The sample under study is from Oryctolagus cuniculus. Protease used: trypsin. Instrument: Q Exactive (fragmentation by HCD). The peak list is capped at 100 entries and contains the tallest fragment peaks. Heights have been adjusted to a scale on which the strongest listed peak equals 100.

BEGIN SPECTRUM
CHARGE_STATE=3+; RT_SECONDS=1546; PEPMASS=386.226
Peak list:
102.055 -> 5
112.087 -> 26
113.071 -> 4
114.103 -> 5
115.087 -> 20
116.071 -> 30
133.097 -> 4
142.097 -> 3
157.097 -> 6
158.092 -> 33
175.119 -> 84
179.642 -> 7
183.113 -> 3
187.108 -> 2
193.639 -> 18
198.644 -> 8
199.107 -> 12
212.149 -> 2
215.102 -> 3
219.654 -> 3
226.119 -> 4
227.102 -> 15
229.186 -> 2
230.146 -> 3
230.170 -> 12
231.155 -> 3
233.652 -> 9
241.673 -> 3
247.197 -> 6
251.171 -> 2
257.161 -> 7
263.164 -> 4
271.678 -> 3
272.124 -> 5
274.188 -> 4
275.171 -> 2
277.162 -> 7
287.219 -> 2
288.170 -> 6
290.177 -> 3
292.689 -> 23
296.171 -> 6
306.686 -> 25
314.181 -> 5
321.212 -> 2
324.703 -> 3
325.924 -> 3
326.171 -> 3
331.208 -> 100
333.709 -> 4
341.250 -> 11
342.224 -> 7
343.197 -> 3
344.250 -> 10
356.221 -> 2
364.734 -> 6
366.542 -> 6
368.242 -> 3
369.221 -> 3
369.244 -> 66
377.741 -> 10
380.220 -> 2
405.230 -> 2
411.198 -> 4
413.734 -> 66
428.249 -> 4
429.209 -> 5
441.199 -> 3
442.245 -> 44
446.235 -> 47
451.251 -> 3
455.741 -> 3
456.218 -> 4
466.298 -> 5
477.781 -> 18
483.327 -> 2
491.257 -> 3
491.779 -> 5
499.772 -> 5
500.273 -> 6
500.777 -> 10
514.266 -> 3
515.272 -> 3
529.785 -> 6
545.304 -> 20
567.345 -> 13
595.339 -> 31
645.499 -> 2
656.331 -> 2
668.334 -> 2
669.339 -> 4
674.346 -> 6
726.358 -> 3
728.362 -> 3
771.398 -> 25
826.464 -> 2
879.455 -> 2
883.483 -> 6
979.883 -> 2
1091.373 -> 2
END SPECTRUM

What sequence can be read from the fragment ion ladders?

Precursor neutral mass is 1155.656 Da (m/z 386.226, charge state 3+).

y ladder, read from the C-terminal end, beginning with water plus a proton (19.018):
y1 175.119: +156.101 = R
y2 274.188: +99.069 = V
y3 331.208: +57.020 = G
y4 446.235: +115.027 = D
y5 545.304: +99.069 = V
y6 674.346: +129.042 = E
y7 771.398: +97.052 = P
Beyond the last y ion, up to the whole peptide (MH+): 385.27 = R with the terminal +229.16

The b series is read from the N-terminus and starts from a proton (1.007):
b2 483.327: +482.320 = a mass that would fit P + R, after taking off the terminal +229.16
b 826.464: +343.137 = a stretch of undetermined residues
b 883.483: +57.019 = G
Gap from the last b ion to MH+ - H2O: 255.17 = a mass that would fit R + V

The matched peptide reads (tmt)-RPEVDGVR and has a calculated mass of 1155.656 Da.

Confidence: very high, 99%
Ions assigned:
immonium E	102.055
immonium R-NH3	112.087
int GV	157.097
y1-NH3	158.092
y1	175.119
int VD-CO	187.108
b1²⁺	193.639
int PE-CO	199.107
int VD	215.102
int PE	227.102
intact tag	230.170
b2-NH3²⁺	233.652
y2-NH3	257.161
int VDG	272.124
y2	274.188
b3²⁺	306.686
y3-NH3	314.181
int PEV	326.171
y3	331.208
b4²⁺	356.221
p-H2O³⁺	380.220
b5²⁺	413.734
y4-NH3	429.209
int PEVD	441.199
b6²⁺	442.245
y4	446.235
b2-NH3	466.298
b2	483.327
b7²⁺	491.779
y5	545.304
b3-NH3	595.339
y6-H2O	656.331
y6	674.346
y7	771.398
b5	826.464
b6	883.483